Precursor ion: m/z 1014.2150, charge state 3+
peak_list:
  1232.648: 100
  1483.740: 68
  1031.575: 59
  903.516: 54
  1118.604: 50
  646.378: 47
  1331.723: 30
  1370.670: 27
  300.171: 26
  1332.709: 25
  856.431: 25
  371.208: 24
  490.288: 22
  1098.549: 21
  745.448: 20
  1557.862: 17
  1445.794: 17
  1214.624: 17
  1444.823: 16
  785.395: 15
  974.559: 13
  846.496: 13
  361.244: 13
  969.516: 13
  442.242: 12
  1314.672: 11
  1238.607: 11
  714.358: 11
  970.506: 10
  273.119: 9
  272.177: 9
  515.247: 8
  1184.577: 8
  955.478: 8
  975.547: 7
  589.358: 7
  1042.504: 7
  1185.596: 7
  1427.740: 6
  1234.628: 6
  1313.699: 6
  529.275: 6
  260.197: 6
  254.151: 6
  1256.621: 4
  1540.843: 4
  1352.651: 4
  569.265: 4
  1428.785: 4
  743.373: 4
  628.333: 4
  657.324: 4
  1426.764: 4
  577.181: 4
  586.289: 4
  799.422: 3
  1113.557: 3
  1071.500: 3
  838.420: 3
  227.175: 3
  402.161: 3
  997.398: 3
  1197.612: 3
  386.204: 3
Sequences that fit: {"LWAASGQAALESANILLVNSGAGTVGVETLK": 0.99}
Modifications: none; Matched intensity: 84%; Cleavages seen: 28 of 30; Protein match: NEDD8-activating enzyme E1 regulatory subunit (SMACR_03792, A0A8S9A5Z7); Residues: 29-59; Protein's organism: Sordaria macrospora; Neutral mass: 3039.623 Da; Residues whose order the peaks leave open: L1-W2, L30-K31
Fragment matches: 227.175 internal IL; 260.197 y2; 272.177 a2; 273.119 internal SGQ; 300.171 b2; 361.244 y3; 371.208 b3; 386.204 internal SANI; 402.161 internal ESAN; 442.242 b4; 490.288 y4; 529.275 b5; 586.289 b6; 589.358 y5; 646.378 y6; 714.358 b7; 745.448 y7; 785.395 b8; 838.420 b9-H2O; 846.496 y8; 856.431 b9; 903.516 y9; 969.516 b10; 974.559 y10; 1031.575 y11; 1098.549 b11; 1118.604 y12; 1185.596 b12; 1214.624 y13-H2O; 1232.648 y13; 1238.607 b13-H2O; 1256.621 b13; 1313.699 y14-H2O; 1314.672 y14-NH3; 1331.723 y14; 1352.651 b14-H2O; 1370.670 b14; 1444.823 y15; 1483.740 b15; 1540.843 y16-NH3; 1557.862 y16

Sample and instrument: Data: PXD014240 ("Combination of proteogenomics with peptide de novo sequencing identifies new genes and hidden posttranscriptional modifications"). The sample comes from Sordaria macrospora. Recorded for this sample: strain: R19027 (wild type); genotype: wild type; genome: PRJNA391581; material: mycelium; time: 7 days; medium: BMM liquid medium; method: trypsin digestion, pH 8. Cleavage enzyme: trypsin.